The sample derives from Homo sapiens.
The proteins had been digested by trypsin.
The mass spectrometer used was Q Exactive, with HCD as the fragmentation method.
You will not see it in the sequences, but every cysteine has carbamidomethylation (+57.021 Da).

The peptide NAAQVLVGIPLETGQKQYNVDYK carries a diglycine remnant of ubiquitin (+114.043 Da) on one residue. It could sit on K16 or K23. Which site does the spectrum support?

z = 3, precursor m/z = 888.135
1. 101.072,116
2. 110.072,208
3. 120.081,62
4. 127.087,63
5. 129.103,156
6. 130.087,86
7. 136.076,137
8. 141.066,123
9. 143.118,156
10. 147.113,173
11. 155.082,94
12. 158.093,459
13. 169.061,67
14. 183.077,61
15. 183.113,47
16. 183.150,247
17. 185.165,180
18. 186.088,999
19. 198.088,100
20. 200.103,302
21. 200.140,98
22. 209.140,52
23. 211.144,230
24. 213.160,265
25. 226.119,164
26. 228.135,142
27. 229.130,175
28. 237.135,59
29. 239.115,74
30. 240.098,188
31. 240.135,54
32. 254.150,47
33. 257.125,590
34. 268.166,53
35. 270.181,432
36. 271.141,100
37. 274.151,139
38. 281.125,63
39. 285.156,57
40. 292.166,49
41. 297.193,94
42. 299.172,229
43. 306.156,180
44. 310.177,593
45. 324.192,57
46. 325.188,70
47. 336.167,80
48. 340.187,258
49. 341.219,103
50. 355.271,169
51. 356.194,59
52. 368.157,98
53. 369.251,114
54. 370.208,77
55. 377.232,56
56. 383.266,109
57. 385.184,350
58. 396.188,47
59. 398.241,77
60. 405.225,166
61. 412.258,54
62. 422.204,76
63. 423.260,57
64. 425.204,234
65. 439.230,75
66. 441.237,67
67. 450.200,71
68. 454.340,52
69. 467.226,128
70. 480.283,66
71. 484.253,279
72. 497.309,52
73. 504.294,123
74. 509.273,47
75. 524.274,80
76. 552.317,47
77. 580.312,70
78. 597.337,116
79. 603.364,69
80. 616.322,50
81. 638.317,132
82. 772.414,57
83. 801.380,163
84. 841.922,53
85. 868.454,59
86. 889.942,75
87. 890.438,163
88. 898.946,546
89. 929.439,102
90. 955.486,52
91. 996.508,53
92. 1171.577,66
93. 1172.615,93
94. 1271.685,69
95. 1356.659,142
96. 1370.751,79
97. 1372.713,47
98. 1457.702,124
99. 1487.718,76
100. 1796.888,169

The residue carrying it is K16: NAAQVLVGIPLETGQK[+114.0429]QYNVDYK. Ion(s) y1 at 147.113, y2 at 310.177 and y3 at 425.204: match for K16, no match for K23.

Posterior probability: 0.99
Assignments: {"101.072": "Imm-Q", "129.103": "y1-H2O", "130.087": "y1-NH3", "136.076": "Imm-Y", "147.113": "y1", "158.093": "a2", "169.061": "b2-NH3", "183.150": "internal IP-CO", "185.165": "internal VL-CO", "186.088": "b2", "200.103": "internal AQ", "200.140": "internal QV-CO", "211.144": "internal IP", "213.160": "internal VL", "228.135": "internal QV", "229.130": "a3", "239.115": "b3-H2O", "240.098": "b3-NH3", "257.125": "b3", "268.166": "internal GIP", "270.181": "internal LVG", "271.141": "internal AAQ", "292.166": "y2-H2O", "299.172": "internal AQV", "310.177": "y2", "340.187": "internal PLE", "341.219": "internal QVL", "368.157": "b4-NH3", "369.251": "internal VLVG", "370.208": "internal AAQV", "383.266": "internal LVGI", "385.184": "b4", "412.258": "internal AQVL", "425.204": "y3", "441.237": "internal PLET", "467.226": "b5-NH3", "484.253": "b5", "524.274": "y4", "580.312": "b6-NH3", "597.337": "b6", "638.317": "y5", "801.380": "y6", "889.942": "y14-H2O^2", "890.438": "y14-NH3^2", "898.946": "y14^2", "929.439": "y7", "955.486": "y15^2", "1171.577": "y8", "1356.659": "y10", "1457.702": "y11", "1796.888": "y14"}